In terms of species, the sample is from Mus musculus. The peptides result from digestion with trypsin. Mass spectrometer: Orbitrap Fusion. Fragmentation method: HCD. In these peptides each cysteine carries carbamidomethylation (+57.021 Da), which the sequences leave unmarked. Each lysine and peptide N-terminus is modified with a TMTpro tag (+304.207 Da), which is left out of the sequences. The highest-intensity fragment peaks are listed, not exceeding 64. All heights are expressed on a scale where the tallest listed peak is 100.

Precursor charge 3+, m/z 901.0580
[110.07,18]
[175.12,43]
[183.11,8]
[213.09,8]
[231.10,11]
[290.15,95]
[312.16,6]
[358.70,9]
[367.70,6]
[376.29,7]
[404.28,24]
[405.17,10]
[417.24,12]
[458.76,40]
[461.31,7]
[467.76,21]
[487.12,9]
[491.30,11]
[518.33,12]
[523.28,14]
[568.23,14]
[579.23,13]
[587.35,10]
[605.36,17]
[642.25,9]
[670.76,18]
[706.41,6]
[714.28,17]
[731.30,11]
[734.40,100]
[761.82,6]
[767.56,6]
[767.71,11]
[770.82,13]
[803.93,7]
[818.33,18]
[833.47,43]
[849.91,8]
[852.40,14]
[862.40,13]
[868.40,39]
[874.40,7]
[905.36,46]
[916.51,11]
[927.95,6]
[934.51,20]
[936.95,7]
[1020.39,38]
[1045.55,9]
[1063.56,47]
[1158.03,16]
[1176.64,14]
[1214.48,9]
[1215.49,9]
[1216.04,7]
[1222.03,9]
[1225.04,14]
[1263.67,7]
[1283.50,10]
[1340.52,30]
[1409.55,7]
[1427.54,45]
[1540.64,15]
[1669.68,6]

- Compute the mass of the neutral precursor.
  Applying (m/z − 1.00728) × 3 yields 2700.152 Da.

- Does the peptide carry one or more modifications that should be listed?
  Yes, as follows: phosphorylation on S12.

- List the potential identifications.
  #1 VGGSEVTELSGS(ph)GHDSSYYDDR 0.99

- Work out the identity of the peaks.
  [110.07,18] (imm H)
[175.12,43] (y1)
[183.11,8] (none)
[213.09,8] (TE-H2O internal)
[231.10,11] (TE internal)
[290.15,95] (y2)
[312.16,6] (none)
[358.70,9] (none)
[367.70,6] (none)
[376.29,7] (a1)
[404.28,24] (b1)
[405.17,10] (y3)
[417.24,12] (none)
[458.76,40] (none)
[461.31,7] (b2)
[467.76,21] (none)
[487.12,9] (none)
[491.30,11] (none)
[518.33,12] (b3)
[523.28,14] (none)
[568.23,14] (y4)
[579.23,13] (y9++)
[587.35,10] (b4-H2O)
[605.36,17] (b4)
[642.25,9] (y11-H3PO4++)
[670.76,18] (y12-H3PO4++)
[706.41,6] (a5)
[714.28,17] (y5-NH3)
[731.30,11] (y5)
[734.40,100] (b5)
[761.82,6] (none)
[767.56,6] (none)
[767.71,11] (none)
[770.82,13] (y14-H3PO4++)
[803.93,7] (none)
[818.33,18] (y6)
[833.47,43] (b6)
[849.91,8] (b15-H3PO4++)
[852.40,14] (none)
[862.40,13] (none)
[868.40,39] (precursor-H3PO4+++)
[874.40,7] (none)
[905.36,46] (y7)
[916.51,11] (b7-H2O)
[927.95,6] (none)
[934.51,20] (b7)
[936.95,7] (b17-H3PO4++)
[1020.39,38] (y8)
[1045.55,9] (b8-H2O)
[1063.56,47] (b8)
[1158.03,16] (none)
[1176.64,14] (b9)
[1214.48,9] (y10)
[1215.49,9] (y10 iso1)
[1216.04,7] (none)
[1222.03,9] (none)
[1225.04,14] (none)
[1263.67,7] (b10)
[1283.50,10] (y11-H3PO4)
[1340.52,30] (y12-H3PO4)
[1409.55,7] (none)
[1427.54,45] (y13-H3PO4)
[1540.64,15] (y14-H3PO4)
[1669.68,6] (y15-H3PO4)

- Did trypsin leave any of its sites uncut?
  No missed sites.

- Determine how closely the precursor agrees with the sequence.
  The deviation from the calculated m/z of 901.0577 is +0.3 ppm.